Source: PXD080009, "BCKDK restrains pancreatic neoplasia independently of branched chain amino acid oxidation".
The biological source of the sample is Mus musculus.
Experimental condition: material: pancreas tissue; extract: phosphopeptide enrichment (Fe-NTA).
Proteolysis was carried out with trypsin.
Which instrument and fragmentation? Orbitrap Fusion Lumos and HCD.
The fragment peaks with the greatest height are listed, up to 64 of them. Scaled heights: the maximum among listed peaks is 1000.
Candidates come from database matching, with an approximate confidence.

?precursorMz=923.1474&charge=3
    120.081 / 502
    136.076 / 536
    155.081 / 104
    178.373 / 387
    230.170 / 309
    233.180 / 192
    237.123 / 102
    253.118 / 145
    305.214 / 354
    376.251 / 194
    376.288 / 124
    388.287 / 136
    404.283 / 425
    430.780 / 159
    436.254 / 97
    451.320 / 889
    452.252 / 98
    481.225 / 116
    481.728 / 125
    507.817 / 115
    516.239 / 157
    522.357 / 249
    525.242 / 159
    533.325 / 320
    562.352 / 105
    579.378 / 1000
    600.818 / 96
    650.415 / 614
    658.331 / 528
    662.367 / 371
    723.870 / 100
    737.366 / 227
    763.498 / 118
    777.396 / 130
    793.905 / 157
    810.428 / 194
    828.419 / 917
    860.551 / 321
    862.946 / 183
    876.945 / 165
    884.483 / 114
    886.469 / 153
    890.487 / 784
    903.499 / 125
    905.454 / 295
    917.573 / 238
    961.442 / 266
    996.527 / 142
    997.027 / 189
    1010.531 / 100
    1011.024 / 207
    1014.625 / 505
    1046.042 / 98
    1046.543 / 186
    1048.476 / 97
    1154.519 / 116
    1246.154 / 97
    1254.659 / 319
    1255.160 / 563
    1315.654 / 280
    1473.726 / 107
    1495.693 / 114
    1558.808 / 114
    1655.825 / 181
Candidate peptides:
- [+304.2071]-AENQRPAEDSALS[+79.9663]PGPLAGAK[+304.2071] [high, 99%]
Formula: C103[13C]14H194N29[15N]4O41P
Calculated mass: 2766.4199 Da
Intensity explained: 59%
Bonds covered: 15 of 20
Species: Mus musculus
Residues whose order the peaks leave open: E2-Q4, P6-E8, S10-A11
Interpreted peaks:
451.320: y1
522.357: y2
579.378: y3
650.415: y4
763.498: y5
860.551: y6
430.780: y6^2
917.573: y7
1014.625: y8
507.817: y8^2
1011.024: y17^2
376.251: b1
903.499: b5
452.252: b5^2
600.818: b8^2
1315.654: b9
658.331: b9^2
1473.726: b11
737.366: b11^2
793.905: b12^2
562.352: y3-NH3
886.469: b5-NH3
1655.825: b13-H3PO4
828.419: b13-H3PO4^2
876.945: b14-H3PO4^2
905.454: b15-H3PO4^2
1010.531: b17-H3PO4^2
1046.042: b18-H3PO4^2
890.487: p-H3PO4^3
155.081: PG internal
436.254: PGPLA internal
305.214: intact tag
1046.543: b18-H3PO4^2 iso1